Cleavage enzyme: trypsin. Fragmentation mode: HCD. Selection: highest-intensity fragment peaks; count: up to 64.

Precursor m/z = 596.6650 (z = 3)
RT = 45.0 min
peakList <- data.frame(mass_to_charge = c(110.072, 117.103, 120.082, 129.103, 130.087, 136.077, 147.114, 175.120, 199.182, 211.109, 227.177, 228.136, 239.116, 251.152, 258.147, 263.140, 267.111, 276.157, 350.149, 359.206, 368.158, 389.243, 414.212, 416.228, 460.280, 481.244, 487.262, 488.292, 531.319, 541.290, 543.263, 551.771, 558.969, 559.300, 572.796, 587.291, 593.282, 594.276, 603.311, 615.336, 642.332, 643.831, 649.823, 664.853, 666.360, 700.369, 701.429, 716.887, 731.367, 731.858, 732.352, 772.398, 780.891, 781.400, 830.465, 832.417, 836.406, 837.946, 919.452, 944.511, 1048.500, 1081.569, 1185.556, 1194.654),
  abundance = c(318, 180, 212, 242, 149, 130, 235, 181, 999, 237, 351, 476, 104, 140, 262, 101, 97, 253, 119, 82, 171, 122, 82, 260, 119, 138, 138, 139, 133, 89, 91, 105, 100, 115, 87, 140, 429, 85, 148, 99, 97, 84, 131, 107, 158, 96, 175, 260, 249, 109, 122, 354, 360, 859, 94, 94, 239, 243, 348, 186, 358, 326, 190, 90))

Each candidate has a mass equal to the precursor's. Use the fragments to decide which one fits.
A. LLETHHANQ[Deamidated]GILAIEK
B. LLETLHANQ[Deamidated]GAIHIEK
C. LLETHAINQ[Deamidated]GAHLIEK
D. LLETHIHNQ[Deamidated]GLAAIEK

Selected: D, LLETHIHNQ[Deamidated]GLAAIEK. Series b and y, matched ions: 13 for A, 11 for B, 11 for C and 19 for D.

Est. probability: 85%
Close rivals: LLETHIHN[Deamidated]QGLAAIEK 15%
Assignments (first sequence): 147.114 -> y1, 276.157 -> y2, 389.243 -> y3, 460.280 -> y4, 531.319 -> y5, 701.429 -> y7, 830.465 -> y8, 944.511 -> y9, 1081.569 -> y10, 541.290 -> y10++, 1194.654 -> y11, 666.360 -> y12++, 716.887 -> y13++, 781.400 -> y14++, 837.946 -> y15++, 558.969 -> y15+++, 227.177 -> b2, 572.796 -> b10++, 664.853 -> b12++, 700.369 -> b13++, 129.103 -> y1-H2O, 130.087 -> y1-NH3, 258.147 -> y2-H2O, 772.398 -> y14-H2O++, 199.182 -> a2, 239.116 -> int TH, 251.152 -> int HI, 350.149 -> int ETH-H2O, 368.158 -> int ETH, 481.244 -> int LETH, 110.072 -> immonium H, 559.300 -> y15+++ iso1